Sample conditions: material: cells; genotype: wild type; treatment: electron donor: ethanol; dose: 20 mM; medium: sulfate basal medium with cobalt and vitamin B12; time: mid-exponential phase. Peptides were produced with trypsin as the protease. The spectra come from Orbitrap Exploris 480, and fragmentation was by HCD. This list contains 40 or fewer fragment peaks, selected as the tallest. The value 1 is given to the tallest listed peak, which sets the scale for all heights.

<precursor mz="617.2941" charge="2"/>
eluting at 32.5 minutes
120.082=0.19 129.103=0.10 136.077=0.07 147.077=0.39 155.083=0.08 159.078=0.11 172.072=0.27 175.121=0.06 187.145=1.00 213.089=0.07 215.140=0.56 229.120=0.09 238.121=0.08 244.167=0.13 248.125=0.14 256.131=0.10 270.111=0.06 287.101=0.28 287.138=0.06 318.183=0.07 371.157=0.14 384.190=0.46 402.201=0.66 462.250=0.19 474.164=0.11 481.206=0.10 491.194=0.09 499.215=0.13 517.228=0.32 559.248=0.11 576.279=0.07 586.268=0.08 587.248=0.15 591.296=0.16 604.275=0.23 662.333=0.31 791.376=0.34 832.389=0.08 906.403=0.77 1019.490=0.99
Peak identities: 120.08 Imm-F, 147.08 y2, 172.07 b2, 238.12 internal PGT-H2O, 248.13 y3, 256.13 internal PGT, 270.11 internal DPG, 287.10 b3, 287.14 y4-H2O, 318.18 internal FGL, 371.16 internal DPGT, 384.19 y5-H2O, 402.20 y5, 474.16 b5-NH3, 491.19 b5, 499.22 y6-H2O, 517.23 y6, 576.28 a6, 586.27 b6-H2O, 587.25 b6-NH3, 604.28 b6, 832.39 b8
Best match: NGDFGLIDPGTGA
Chance of being right: 99%
Elemental formula: C53H80N14O20
Monoisotopic mass: 1232.5673 Da
Mass error: +5.1 ppm
Backbone bonds with an ion: 8 of 12
Another precursor seems to contribute: TLLDEAEGVMR (2+), giving 175.12 y1, 215.14 b2, 462.25 y4, 591.30 y5, 662.33 y6, 791.38 y7, 906.40 y8, 1019.49 y9